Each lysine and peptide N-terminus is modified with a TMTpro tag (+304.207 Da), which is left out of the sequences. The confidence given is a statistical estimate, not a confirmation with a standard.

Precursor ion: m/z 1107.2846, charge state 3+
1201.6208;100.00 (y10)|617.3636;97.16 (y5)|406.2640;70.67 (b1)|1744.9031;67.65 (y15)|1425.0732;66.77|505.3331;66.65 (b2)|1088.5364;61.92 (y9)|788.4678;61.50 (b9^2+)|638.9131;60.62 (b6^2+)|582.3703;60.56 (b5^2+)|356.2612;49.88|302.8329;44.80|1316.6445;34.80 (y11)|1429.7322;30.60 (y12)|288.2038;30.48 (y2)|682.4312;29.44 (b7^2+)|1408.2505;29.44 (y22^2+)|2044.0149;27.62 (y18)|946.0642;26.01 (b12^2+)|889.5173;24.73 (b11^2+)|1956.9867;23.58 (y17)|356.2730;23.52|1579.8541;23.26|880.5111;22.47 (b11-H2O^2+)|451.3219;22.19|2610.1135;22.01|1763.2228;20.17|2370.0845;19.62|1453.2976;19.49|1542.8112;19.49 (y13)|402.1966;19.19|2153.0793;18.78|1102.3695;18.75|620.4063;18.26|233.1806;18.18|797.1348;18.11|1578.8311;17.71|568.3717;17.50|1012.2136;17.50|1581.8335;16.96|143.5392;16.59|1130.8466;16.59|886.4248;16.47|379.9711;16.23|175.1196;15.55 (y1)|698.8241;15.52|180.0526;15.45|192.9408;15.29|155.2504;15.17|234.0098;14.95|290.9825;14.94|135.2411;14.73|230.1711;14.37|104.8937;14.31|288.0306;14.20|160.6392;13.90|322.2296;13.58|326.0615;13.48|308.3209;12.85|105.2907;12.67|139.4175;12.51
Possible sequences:
* TVPKEISPDTTLLDLQNNDISELR	near certain
PTMs: only the fixed ones
Chemical formula: C132[13C]14H245N33[15N]4O49
Precursor mass error: +4.6 ppm
Share of listed intensity explained: 55%
Bond coverage: 14 of 23
From protein: Biglycan (Bgn, P28653)
Location: 84-107
Organism: Mus musculus

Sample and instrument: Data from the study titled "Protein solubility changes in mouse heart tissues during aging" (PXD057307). The sample material stems from Mus musculus. The protease used was trypsin. Which instrument and fragmentation? Q Exactive HF and HCD.